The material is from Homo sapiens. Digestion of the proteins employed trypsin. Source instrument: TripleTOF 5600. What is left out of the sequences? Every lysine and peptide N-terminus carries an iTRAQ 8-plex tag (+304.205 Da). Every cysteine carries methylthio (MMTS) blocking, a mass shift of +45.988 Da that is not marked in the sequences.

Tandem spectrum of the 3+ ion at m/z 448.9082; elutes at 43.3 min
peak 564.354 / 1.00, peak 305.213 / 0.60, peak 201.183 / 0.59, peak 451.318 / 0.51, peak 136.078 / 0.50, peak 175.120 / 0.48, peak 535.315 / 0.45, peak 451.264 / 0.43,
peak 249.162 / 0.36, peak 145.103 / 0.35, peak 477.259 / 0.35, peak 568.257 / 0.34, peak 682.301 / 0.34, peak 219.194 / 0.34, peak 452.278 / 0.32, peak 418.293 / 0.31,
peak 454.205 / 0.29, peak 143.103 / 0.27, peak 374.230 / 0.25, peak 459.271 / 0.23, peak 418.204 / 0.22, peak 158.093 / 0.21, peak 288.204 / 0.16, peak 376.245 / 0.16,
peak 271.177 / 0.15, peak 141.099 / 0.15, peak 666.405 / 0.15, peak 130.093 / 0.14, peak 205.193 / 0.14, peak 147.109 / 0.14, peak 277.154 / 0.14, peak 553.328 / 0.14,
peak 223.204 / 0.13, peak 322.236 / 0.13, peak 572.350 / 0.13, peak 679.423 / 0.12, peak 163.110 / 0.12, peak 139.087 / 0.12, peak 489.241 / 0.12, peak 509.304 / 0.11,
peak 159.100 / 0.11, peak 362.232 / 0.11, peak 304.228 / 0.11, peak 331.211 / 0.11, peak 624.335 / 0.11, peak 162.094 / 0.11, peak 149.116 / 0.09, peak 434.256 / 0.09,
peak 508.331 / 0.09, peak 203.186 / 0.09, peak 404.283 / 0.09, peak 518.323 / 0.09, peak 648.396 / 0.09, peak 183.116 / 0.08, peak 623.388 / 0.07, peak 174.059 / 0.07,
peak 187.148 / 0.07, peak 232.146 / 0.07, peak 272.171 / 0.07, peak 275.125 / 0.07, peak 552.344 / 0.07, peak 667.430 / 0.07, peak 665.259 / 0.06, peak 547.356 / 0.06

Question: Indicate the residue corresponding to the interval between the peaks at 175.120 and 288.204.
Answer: That is a gap of 113.084, so it matches leucine or isoleucine (L/I) (residue mass 113.084).

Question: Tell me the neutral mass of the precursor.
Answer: 1343.703 Da, calculated as (m/z − 1.00728) × 3.

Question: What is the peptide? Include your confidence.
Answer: CNNVLYIR
Conf.: near certain, 99%

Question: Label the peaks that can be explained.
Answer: 175.120 [y1], 288.204 [y2], 451.264 [y3], 564.354 [y4], 568.257 [b2], 682.301 [b3], 158.093 [y1-NH3], 271.177 [y2-NH3], 136.078 [imm. Y], 305.213 [whole tag]